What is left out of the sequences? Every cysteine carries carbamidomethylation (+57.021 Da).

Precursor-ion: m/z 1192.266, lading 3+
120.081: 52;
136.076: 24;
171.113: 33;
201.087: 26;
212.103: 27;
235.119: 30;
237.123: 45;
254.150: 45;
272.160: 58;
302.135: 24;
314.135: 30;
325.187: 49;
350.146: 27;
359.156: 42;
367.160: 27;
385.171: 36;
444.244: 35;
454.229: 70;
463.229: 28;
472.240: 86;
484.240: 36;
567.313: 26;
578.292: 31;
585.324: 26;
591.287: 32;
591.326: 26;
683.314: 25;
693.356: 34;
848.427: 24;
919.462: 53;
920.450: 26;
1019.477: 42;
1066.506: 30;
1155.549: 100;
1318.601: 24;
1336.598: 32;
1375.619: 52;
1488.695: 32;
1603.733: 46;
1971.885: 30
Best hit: LGTAEIEDAIADHPAVPESAVIGYPHDIKGEAAFA
Est. probability: 0.60
Close rivals: n/a
Fragment assignments: 120.081 [imm F]; 136.076 [imm Y]; 171.113 [b2]; 237.123 [y2]; 254.150 [b3-H2O]; 272.160 [b3]; 302.135 [int. TAE]; 314.135 [int. PES]; 325.187 [b4-H2O]; 350.146 [int. DHP]; 359.156 [int. GTAE]; 385.171 [int. PESA]; 444.244 [a5]; 454.229 [b5-H2O]; 463.229 [int. PHDI]; 472.240 [b5]; 484.240 [int. PESAV]; 567.313 [b6-H2O]; 578.292 [y11++]; 585.324 [b6]; 591.326 [int. PHDIK]; 693.356 [y7]

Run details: The sample originates from Homo sapiens. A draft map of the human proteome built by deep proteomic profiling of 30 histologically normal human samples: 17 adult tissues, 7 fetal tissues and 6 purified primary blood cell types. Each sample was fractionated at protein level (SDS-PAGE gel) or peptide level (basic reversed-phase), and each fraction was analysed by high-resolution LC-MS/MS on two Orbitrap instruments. Sample details: clinical group: histologically normal; time: fetal; material: liver; extract: basic reversed-phase peptide fractionation; method: basic reversed-phase fractionation, LTQ Orbitrap Elite; fraction: 06. Dissociation method: HCD.